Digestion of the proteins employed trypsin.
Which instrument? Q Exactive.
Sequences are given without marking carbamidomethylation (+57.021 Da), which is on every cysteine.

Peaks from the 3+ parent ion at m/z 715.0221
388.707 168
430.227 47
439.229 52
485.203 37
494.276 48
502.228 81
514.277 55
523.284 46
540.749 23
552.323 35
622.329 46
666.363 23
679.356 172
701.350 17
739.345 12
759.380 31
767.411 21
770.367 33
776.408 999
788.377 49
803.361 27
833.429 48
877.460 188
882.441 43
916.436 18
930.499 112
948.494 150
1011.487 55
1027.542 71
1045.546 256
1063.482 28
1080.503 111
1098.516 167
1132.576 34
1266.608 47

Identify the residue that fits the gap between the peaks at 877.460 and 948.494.
Measured gap 71.034 versus residue mass 71.037: a match to alanine (A).

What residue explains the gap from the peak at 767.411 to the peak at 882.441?
The separation is 115.030, consistent with aspartate (D) at residue mass 115.027.

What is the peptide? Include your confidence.
FYKLNTDESPATPGQYGVR
Conf.: 99%
Lower-ranked matches: -

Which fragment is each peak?
776.41 [y7+], 1045.55 [y10+], 877.46 [y8+], 679.36 [y6+], 388.71 [y7++], 1098.52 [b9+], 948.49 [y9+], 1080.50 [b9-H2O+], 1027.54 [y10-H2O+], 514.28 [y10-H2O++], 1011.49 [b8+], 494.28 [y4+], 430.23 [y8-H2O++], 1266.61 [b11+], 622.33 [y5+], 523.28 [y10++], 882.44 [b7+], 552.32 [b4+], 1132.58 [y11+], 759.38 [y7-NH3+], 540.75 [b9-H2O++], 666.36 [b5+], 767.41 [b6+], 739.35 [y14++]

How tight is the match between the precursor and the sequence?
Calc. m/z 715.0200, error +2.9 ppm.

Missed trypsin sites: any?
1 missed, following K3.